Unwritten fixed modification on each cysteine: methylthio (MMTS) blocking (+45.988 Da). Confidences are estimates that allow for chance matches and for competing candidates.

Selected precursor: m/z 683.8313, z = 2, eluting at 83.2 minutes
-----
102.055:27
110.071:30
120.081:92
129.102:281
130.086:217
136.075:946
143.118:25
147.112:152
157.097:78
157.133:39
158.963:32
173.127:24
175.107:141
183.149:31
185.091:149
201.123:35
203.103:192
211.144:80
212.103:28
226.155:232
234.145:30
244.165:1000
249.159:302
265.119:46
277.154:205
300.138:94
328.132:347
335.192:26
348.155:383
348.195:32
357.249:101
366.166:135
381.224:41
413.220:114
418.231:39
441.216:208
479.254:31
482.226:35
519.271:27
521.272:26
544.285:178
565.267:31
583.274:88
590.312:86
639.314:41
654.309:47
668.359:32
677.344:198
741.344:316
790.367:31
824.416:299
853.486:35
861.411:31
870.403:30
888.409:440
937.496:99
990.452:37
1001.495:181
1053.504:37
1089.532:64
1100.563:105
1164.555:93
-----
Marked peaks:
| m/z | ion |
|---|---|
| 120.081 | F immonium |
| 129.102 | y1-H2O |
| 130.086 | y1-NH3 |
| 136.075 | Y immonium |
| 147.112 | y1 |
| 175.107 | a2 |
| 185.091 | b2-H2O |
| 203.103 | b2 |
| 234.145 | y2 |
| 249.159 | int YL-CO |
| 265.119 | int TY |
| 277.154 | int YL |
| 335.192 | y3 |
| 348.155 | b3-H2O |
| 366.166 | b3 |
| 418.231 | y4-CH4SO |
| 479.254 | b4 |
| 482.226 | y4 |
| 565.267 | y5-H2O |
| 583.274 | y5 |
| 590.312 | y6-CH4SO |
| 654.309 | y6 |
| 677.344 | y7-CH4SO |
| 741.344 | y7 |
| 824.416 | y8-CH4SO |
| 870.403 | y8-H2O |
| 888.409 | y8 |
| 937.496 | y9-CH4SO |
| 1001.495 | y9 |
| 1100.563 | y10-CH4SO |
| 1164.555 | y10 |
Proposed sequence: TTYLFSATM(+15.99)TSK
Confidence in the match: firm, 99%
Other candidates: -
PTMs: oxidation on M9
Molecular formula: C60H95N13O21S
Calculated mass: 1365.6486 Da
Precursor mass error: -0.4 ppm
Share of listed intensity explained: 63%
Bond coverage: 10 of 11
Source protein: ATP-dependent rRNA helicase RRP3 (RRP3, P38712)
Precursor neutral mass: 1365.648 Da

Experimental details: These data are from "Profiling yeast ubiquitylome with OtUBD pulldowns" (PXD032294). This sample is of Saccharomyces cerevisiae origin. Recorded for this sample: material: whole cell lysate, affinity pulldown eluate; medium: YPD; time: mid-exponential phase. The digest was prepared with trypsin. Instrument = Q Exactive.